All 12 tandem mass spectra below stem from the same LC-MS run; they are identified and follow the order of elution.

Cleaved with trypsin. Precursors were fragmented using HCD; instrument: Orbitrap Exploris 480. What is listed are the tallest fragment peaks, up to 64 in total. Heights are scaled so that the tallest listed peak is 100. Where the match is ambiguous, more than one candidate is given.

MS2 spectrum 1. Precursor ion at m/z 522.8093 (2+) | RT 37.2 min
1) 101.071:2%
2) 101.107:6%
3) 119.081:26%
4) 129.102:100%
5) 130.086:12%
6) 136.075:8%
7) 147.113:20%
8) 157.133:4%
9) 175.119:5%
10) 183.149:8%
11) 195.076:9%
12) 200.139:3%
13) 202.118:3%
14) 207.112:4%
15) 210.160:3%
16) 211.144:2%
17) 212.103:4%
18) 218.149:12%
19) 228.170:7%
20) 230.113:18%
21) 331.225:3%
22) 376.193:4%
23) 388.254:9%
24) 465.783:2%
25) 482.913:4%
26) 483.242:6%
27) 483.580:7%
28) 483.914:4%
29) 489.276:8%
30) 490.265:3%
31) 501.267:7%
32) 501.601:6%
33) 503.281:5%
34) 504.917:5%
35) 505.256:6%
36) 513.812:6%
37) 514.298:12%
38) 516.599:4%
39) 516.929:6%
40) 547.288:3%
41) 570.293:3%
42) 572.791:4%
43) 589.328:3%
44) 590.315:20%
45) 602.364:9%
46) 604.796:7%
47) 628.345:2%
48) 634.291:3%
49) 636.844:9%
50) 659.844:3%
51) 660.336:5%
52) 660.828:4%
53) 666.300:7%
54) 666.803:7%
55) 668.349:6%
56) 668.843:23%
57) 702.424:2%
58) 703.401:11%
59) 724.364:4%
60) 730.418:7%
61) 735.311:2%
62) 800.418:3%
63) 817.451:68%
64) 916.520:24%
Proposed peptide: KVSQLINSR [0.99]
Ion assignments: 101.071 Q immonium; 101.107 a1; 175.119 y1; 210.160 b2-H2O; 211.144 b2-NH3; 228.170 b2; 376.193 y3; 489.276 y4; 514.298 precursor-NH3²⁺; 602.364 y5; 730.418 y6; 800.418 y7-NH3; 817.451 y7; 916.520 y8

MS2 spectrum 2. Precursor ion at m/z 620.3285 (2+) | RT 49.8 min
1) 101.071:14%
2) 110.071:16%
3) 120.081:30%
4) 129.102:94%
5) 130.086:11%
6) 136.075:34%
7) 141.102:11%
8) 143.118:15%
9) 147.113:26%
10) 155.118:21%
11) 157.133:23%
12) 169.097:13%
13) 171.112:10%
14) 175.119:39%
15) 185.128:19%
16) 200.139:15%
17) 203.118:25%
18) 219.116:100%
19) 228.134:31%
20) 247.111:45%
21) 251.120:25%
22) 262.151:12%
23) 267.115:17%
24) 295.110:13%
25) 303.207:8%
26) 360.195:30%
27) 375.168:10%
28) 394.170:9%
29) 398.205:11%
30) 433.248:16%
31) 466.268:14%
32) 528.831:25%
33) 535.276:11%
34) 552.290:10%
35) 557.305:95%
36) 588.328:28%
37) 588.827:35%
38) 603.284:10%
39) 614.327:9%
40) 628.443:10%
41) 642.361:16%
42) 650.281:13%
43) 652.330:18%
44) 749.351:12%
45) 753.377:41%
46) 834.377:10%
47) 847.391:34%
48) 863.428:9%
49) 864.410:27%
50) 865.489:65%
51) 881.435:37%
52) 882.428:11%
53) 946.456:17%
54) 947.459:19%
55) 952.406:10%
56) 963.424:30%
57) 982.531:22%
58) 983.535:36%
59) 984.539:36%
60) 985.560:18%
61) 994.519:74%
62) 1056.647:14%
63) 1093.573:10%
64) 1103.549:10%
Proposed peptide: GLGM[Oxidation]PEHLITR [0.90]
Ion assignments: 110.071 H immonium; 143.118 a2; 171.112 b2; 175.119 y1; 200.139 a3; 228.134 b3; 375.168 b4; 433.248 y7²⁺; 535.276 y9²⁺; 588.328 precursor-CH4SO²⁺; 588.827 precursor-CH4SO²⁺ 13C; 865.489 y7; 994.519 y8-H2O

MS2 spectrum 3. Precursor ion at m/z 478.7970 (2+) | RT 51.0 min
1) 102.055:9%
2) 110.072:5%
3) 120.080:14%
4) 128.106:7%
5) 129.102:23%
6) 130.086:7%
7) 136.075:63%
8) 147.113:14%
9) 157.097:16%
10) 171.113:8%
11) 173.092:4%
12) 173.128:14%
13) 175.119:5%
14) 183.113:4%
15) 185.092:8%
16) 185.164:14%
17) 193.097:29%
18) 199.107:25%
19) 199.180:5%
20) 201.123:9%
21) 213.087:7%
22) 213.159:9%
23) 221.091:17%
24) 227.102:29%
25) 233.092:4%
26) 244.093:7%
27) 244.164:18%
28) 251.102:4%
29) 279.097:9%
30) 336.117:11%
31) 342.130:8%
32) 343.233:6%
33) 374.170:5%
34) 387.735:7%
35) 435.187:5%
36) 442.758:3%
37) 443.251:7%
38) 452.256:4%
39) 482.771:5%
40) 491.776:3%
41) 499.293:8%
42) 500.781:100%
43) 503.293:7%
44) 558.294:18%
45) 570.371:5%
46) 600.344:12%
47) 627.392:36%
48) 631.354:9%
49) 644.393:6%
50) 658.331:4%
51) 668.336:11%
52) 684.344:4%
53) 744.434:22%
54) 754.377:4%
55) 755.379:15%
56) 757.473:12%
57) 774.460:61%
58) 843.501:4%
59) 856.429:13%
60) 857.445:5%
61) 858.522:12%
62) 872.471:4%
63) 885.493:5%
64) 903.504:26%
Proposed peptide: IVIQSIQR [0.90]
Ion assignments: 175.119 y1; 185.164 a2; 213.159 b2; 503.293 y4; 631.354 y5; 744.434 y6; 843.501 y7
Likely interfering peptide: VGYDPEFGARPVK (3+), giving 147.113 y1; 157.097 b2; 343.233 y3; 435.187 b4; 570.371 y5; 627.392 y6; 774.460 y7; 903.504 y8

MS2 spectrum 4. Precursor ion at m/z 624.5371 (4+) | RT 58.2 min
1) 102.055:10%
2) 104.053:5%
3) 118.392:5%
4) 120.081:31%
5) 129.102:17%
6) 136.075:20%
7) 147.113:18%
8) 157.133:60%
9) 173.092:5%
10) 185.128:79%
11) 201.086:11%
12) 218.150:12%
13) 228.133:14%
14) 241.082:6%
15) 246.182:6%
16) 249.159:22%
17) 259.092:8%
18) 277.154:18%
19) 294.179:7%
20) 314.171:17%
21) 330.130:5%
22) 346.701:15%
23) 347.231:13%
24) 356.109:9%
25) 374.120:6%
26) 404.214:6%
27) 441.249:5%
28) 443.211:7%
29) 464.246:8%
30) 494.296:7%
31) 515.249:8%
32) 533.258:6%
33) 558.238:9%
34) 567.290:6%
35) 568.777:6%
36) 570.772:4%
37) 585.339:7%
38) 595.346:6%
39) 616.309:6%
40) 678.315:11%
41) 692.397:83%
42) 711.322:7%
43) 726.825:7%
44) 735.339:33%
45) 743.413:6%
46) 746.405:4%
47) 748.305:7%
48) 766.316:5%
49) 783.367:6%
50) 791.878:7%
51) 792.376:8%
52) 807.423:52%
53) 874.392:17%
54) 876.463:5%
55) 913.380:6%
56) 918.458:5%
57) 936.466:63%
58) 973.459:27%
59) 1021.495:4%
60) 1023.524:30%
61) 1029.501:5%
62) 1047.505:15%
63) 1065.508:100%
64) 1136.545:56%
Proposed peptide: APM[Oxidation]FDTSFINSQTSHDRNPDAK [0.90]
Ion assignments: 104.053 M immonium; 120.081 F immonium; 129.102 y1-H2O; 147.113 y1; 218.150 y2; 570.772 y10²⁺; 678.315 y12²⁺; 726.825 y13-NH3²⁺; 735.339 y13²⁺; 748.305 b7-H2O; 766.316 b7; 783.367 y14-NH3²⁺; 791.878 y14²⁺; 792.376 y14²⁺ 13C; 913.380 b8
Likely interfering peptide: LAEEDPTFTVK (2+), giving 185.128 b2; 246.182 y2; 314.171 b3; 443.211 b4; 494.296 y4; 558.238 b5; 595.346 y5; 692.397 y6; 807.423 y7; 936.466 y8; 1065.508 y9; 1136.545 y10

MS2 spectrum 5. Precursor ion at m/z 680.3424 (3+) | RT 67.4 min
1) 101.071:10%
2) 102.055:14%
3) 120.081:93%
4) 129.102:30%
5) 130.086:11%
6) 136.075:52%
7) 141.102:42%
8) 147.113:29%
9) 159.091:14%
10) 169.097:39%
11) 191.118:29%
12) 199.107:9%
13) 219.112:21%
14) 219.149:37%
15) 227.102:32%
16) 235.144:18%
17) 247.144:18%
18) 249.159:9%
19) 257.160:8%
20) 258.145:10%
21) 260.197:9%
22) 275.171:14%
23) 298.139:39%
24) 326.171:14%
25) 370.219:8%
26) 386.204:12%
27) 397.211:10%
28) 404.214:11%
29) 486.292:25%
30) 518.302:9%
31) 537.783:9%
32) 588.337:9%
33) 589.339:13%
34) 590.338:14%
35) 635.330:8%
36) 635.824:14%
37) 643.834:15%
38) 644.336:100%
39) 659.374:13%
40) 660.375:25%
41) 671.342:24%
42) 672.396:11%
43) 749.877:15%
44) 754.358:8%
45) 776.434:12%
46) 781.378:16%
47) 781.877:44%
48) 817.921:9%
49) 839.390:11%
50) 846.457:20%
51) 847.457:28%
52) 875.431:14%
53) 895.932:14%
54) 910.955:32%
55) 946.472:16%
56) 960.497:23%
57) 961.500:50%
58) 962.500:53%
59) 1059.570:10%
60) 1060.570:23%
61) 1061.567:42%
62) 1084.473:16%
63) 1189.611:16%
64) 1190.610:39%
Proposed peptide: FAADYERESGQISVPEIK [0.90]
Ion assignments: 101.071 Q immonium; 102.055 E immonium; 120.081 F immonium; 129.102 y1-H2O; 130.086 y1-NH3; 136.075 Y immonium; 147.113 y1; 191.118 a2; 219.112 b2; 260.197 y2; 326.171 int(VPE); 386.204 int(SGQI); 486.292 y4; 672.396 y6; 817.921 y14²⁺; 875.431 y15²⁺; 910.955 y16²⁺; 946.472 y17²⁺

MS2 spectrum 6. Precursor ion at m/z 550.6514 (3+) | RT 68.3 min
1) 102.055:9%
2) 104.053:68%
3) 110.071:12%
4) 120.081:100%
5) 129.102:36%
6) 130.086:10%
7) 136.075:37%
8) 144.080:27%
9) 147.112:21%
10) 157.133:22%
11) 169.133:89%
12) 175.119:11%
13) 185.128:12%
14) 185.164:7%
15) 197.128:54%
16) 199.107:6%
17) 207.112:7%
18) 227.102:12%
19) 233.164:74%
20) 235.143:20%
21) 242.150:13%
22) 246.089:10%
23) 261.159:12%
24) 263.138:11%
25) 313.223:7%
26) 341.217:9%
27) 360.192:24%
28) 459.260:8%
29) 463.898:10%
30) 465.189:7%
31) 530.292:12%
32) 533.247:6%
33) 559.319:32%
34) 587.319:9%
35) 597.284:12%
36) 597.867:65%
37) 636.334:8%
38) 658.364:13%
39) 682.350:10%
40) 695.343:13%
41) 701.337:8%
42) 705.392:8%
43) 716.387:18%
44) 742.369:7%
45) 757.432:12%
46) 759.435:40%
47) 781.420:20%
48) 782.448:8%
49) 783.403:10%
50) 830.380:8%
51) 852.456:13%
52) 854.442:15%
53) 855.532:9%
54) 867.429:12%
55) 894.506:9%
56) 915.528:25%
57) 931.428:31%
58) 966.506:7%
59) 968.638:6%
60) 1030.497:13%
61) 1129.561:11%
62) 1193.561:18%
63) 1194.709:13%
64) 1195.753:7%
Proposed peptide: GAMPVPEISVARPVVK [0.90]
Ion assignments: 102.055 E immonium; 104.053 M immonium; 129.102 y1-H2O; 130.086 y1-NH3; 147.112 y1; 597.867 y11²⁺; 855.532 y8; 968.638 y9; 1194.709 y11
Likely interfering peptide: FIPVYVTENM[Oxidation]VGHK (3+), giving 261.159 b2; 701.337 y6; 830.380 y7; 931.428 y8; 1030.497 y9; 1193.561 y10

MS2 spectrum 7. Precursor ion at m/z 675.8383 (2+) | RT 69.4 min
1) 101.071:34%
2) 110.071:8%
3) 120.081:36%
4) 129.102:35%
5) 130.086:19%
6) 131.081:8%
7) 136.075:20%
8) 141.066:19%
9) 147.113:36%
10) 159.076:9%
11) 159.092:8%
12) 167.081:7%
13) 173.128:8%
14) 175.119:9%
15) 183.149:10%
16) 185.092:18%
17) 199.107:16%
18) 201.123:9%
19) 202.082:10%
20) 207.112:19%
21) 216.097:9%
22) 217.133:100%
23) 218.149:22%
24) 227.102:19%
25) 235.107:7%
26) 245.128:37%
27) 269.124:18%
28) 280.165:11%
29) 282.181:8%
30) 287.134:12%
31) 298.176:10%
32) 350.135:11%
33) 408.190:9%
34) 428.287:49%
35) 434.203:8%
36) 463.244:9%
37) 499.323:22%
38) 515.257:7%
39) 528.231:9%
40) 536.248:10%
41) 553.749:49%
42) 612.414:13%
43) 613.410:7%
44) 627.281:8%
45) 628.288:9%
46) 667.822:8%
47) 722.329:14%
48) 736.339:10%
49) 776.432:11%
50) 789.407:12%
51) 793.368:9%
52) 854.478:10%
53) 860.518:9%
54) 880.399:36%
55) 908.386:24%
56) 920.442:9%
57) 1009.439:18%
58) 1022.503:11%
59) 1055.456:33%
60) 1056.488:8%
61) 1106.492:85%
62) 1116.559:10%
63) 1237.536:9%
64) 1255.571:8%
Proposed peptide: SFDFHQLSLEK [0.90]
Ion assignments: 101.071 Q immonium; 110.071 H immonium; 120.081 F immonium; 129.102 y1-H2O; 130.086 y1-NH3; 147.113 y1; 207.112 a2; 235.107 b2; 350.135 b3; 854.478 y7; 1116.559 y9

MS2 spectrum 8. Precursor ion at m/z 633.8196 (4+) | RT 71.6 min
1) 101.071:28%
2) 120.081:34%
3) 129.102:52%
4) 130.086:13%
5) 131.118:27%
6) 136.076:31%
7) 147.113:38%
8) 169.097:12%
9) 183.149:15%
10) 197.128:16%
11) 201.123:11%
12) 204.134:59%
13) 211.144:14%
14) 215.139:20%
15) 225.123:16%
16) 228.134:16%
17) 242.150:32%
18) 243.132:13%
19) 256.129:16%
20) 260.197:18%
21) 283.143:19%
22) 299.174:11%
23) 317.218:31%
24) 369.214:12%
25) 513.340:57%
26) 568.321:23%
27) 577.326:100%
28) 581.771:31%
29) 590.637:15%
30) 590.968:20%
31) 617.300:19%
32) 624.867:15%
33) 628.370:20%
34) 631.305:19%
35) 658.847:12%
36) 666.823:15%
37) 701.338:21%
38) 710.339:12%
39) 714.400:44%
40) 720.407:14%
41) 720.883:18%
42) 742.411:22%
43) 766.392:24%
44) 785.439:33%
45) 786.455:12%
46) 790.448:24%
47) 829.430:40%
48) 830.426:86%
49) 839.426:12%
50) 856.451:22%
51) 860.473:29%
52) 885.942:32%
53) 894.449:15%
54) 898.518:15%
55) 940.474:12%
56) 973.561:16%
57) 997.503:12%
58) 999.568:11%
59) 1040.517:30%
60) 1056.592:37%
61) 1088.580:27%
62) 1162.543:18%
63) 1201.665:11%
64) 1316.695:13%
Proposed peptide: VGDNYDKIEQVASVSANNDPVIGK [0.90]
Ion assignments: 101.071 Q immonium; 129.102 a2; 130.086 y1-NH3; 136.076 Y immonium; 147.113 y1; 204.134 y2; 299.174 int(QVA); 317.218 y3; 513.340 y5; 581.771 b10²⁺; 628.370 y6; 631.305 b11²⁺; 666.823 b12²⁺; 701.338 b13-H2O²⁺; 710.339 b13²⁺; 742.411 y7; 839.426 y8-NH3; 856.451 y8; 997.503 y10-NH3; 1162.543 b10
Likely interfering peptide: LPGTLAPELVEK (2+), giving 211.144 b2; 369.214 b4; 714.400 y6; 785.439 y7; 898.518 y8; 999.568 y9; 1056.592 y10

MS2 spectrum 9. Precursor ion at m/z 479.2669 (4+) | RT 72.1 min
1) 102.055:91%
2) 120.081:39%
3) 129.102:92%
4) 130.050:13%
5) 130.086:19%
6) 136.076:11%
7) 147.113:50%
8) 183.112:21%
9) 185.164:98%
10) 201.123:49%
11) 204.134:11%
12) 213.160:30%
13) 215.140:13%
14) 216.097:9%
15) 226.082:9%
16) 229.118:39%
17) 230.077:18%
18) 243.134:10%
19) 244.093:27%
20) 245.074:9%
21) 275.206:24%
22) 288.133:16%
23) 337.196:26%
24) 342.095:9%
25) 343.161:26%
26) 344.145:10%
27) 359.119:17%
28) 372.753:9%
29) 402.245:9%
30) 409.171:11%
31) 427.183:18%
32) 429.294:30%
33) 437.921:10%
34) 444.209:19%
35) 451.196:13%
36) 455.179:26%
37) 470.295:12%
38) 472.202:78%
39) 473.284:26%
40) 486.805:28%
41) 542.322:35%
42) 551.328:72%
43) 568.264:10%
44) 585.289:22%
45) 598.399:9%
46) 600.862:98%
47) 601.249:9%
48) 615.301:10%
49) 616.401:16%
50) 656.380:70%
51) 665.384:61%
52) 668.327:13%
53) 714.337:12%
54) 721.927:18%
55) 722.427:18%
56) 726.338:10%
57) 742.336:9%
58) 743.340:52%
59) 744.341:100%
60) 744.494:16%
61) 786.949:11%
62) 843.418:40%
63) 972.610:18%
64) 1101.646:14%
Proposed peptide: LDNELEVEDLKELVKK [0.99]
Ion assignments: 102.055 E immonium; 129.102 y1-H2O; 130.086 y1-NH3; 147.113 y1; 185.164 int(LV-CO); 201.123 a2; 213.160 int(LV); 215.140 int(EL-CO); 216.097 int(NE-CO); 226.082 int(NE-H2O); 229.118 b2; 230.077 int(DN); 243.134 int(EL); 244.093 int(NE); 275.206 y2; 343.161 b3; 344.145 int(VED); 359.119 int(DNE); 372.753 y6²⁺; 429.294 y7²⁺; 444.209 a4; 455.179 b4-NH3; 470.295 int(KELV); 472.202 b4; 486.805 y8²⁺; 542.322 y9-H2O²⁺; 551.328 y9²⁺; 568.264 b5-NH3; 585.289 b5; 600.862 y10²⁺; 616.401 y5; 656.380 y11-H2O²⁺; 665.384 y11²⁺; 721.927 y12²⁺; 722.427 y12²⁺ 13C; 744.494 y6; 972.610 y8; 1101.646 y9

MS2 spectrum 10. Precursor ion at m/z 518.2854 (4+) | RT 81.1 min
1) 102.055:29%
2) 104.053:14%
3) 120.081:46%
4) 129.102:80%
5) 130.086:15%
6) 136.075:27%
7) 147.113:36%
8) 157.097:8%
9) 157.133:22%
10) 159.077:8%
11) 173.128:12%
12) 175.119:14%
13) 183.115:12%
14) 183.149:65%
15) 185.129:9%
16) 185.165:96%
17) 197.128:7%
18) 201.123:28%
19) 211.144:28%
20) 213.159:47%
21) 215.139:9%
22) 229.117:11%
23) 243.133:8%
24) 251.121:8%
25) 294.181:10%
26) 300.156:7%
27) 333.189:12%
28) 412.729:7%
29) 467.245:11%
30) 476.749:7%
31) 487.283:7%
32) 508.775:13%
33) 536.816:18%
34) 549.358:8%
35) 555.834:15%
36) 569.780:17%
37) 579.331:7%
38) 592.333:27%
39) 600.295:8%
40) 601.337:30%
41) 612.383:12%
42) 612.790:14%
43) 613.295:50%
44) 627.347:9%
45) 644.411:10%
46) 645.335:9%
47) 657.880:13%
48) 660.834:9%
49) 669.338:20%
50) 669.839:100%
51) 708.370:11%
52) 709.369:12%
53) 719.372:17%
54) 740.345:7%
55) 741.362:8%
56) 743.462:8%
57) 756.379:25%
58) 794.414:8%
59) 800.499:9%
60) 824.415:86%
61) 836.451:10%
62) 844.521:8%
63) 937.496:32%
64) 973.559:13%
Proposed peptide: GVKLDNELEVEDLKELVK [0.90]
Ion assignments: 102.055 E immonium; 129.102 a2; 130.086 y1-NH3; 147.113 y1; 157.097 b2; 487.283 y8²⁺; 536.816 y9²⁺; 592.333 y10-H2O²⁺; 601.337 y10²⁺; 627.347 b6; 657.880 y11²⁺; 844.521 y7; 973.559 y8

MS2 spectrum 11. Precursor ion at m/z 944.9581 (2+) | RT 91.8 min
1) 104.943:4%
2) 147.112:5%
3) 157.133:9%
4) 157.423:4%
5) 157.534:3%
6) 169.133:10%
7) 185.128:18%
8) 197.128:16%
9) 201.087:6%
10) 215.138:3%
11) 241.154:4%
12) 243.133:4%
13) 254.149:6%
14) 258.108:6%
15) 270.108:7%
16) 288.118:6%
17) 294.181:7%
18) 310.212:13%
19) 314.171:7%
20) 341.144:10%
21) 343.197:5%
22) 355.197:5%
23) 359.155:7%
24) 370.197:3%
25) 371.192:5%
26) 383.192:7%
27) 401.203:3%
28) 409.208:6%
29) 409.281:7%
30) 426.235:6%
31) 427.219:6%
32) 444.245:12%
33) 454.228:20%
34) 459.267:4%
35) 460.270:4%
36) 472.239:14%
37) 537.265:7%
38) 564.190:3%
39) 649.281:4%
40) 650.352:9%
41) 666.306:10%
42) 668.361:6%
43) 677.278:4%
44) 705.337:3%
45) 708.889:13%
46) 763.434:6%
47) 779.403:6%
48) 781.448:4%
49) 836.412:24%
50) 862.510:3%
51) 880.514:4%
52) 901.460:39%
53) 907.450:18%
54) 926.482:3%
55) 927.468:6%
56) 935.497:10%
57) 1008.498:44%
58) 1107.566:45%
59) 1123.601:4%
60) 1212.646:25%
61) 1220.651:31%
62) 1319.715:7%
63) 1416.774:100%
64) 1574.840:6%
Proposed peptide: IEGDDFPTIPVGDSDALK [0.90]
Ion assignments: 147.112 y1; 215.138 a2; 243.133 b2; 649.281 a6; 677.278 b6; 705.337 y7; 901.460 y9; 1212.646 y12

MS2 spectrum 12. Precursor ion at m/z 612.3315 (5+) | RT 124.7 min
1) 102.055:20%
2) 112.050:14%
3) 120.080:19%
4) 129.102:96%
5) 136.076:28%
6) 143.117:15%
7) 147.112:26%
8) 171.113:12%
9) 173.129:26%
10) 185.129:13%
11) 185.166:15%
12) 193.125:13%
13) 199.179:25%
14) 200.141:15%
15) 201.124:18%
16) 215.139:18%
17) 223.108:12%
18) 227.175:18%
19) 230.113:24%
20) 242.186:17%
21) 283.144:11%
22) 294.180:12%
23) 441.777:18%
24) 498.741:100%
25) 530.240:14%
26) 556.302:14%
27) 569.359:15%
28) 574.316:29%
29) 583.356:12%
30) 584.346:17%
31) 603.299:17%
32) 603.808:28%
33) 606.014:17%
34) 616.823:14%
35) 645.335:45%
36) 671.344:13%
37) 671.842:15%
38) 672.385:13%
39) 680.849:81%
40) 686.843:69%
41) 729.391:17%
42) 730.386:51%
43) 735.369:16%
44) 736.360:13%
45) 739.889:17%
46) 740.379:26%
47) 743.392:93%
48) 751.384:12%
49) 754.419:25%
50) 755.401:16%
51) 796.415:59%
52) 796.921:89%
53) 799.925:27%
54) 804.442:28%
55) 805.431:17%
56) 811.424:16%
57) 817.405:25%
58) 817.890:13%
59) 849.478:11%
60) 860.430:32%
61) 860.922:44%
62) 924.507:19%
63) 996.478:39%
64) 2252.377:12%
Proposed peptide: VSVHDIVHPTTGELLVAGGEEITEEVAKK [0.90]
Ion assignments: 102.055 E immonium; 129.102 y1-H2O; 147.112 y1; 616.823 y11²⁺; 645.335 y12²⁺; 671.344 b20³⁺; 671.842 y13-H2O²⁺; 680.849 y13²⁺; 686.843 b13²⁺; 730.386 y14²⁺; 743.392 b14²⁺; 799.925 b15²⁺; 804.442 y7; 849.478 b16²⁺